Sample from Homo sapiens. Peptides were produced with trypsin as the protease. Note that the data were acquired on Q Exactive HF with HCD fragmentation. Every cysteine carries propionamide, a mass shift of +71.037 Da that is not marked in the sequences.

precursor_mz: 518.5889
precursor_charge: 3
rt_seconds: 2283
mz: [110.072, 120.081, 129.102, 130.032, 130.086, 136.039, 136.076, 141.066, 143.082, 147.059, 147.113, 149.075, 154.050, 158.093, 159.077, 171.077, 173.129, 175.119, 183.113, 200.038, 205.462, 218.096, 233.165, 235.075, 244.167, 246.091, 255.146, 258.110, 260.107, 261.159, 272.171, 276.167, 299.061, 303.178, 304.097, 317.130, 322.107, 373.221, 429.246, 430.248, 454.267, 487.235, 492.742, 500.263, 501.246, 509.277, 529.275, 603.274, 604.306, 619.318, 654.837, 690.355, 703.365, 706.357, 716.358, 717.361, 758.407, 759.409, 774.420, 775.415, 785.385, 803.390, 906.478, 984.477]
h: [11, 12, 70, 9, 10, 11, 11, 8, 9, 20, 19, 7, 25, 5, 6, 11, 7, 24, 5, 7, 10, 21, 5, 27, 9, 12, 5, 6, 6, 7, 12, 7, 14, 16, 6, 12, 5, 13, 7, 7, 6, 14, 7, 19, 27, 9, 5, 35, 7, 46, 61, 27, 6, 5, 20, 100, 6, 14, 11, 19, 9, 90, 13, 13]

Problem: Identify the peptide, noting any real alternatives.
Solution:
- CAAPRPPSSSPEQR [0.99]

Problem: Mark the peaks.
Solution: a1 at 147.059, y1-NH3 at 158.093, y1 at 175.119, a2 at 218.096, b2 at 246.091, y2 at 303.178, b3 at 317.130, y9^2+ at 492.742, y4 at 529.275, y11^2+ at 619.318, y12^2+ at 654.837, y13^2+ at 690.355, y9 at 984.477